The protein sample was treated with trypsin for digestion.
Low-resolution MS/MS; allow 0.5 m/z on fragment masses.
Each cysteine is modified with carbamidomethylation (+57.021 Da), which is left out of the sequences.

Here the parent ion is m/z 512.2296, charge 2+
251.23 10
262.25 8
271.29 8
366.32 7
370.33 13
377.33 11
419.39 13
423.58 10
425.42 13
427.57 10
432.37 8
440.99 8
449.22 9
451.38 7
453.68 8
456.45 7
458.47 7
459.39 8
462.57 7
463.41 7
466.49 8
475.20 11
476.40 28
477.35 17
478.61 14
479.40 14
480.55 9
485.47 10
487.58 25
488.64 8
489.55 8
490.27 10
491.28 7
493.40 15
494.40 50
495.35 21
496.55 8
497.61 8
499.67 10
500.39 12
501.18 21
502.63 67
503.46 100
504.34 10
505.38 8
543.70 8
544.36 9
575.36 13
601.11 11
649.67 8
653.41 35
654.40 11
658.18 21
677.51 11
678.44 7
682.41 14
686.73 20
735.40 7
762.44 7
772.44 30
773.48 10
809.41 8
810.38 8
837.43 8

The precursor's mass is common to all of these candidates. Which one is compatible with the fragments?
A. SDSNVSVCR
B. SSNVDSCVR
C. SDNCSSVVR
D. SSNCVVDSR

Pick D, SSNCVVDSR.

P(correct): 0.99
Matched peaks: 262.25 -> y2+ | 271.29 -> b3-H2O+ | 377.33 -> y3+ | 449.22 -> b4+ | 458.47 -> y4-H2O+ | 476.40 -> y4+ | 503.46 -> p-H2O++ | 575.36 -> y5+ | 735.40 -> y6+ | 762.44 -> b7+